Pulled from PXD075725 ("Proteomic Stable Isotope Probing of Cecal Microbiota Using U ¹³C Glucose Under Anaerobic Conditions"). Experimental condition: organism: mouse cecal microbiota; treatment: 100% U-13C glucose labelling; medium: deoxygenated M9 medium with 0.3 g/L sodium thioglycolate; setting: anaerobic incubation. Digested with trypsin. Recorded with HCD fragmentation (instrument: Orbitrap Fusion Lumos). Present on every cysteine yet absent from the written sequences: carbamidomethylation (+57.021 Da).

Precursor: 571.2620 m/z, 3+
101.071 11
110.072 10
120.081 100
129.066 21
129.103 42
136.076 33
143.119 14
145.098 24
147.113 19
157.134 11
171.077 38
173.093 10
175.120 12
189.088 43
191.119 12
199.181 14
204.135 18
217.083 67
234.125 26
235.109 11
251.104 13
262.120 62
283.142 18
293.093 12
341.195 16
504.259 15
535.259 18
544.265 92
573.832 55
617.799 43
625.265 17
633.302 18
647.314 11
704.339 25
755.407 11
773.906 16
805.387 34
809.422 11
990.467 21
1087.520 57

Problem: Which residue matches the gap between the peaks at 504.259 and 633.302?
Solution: Observed difference: 129.043. Matching residue: glutamate (E). Residue mass: 129.043.

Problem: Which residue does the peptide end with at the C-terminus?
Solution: Lysine [K].

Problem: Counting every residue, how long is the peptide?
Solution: The peptide has 15 residues.

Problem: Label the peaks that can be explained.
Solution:
147.113 y1 +K
204.135 y2 +G
341.195 y3 +H
504.259 y4 +Y
633.302 y5 +E
704.339 y6 +A
805.387 y7 +T
990.467 y9 +GQ
1087.520 y10 +P
544.265 y10++
617.799 y11++ +F
217.083 b2 +TD
625.265 b5 +FNF
129.103 y1-H2O
535.259 y10-H2O++
189.088 a2
145.098 int. TA-CO
173.093 int. TA
234.125 int. FN-CO
262.120 int. FN
283.142 int. PGQ
101.071 immonium Q
110.072 immonium H
120.081 immonium F
136.076 immonium Y

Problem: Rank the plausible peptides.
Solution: TDFNFPGQTAEYHGK
Confidence in the match: 0.99

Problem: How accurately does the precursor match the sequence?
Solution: A theoretical m/z of 571.2619 puts the error at +0.2 ppm.

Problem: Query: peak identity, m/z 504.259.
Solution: The identity of the m/z 504.259 peak is y4: the last 4 residues (YHGK), charge 1+.

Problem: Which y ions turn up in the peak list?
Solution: y1, y2, y3, y4, y5, y6, y7, y9, y10 and y11.

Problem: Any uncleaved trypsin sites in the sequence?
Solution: There are none.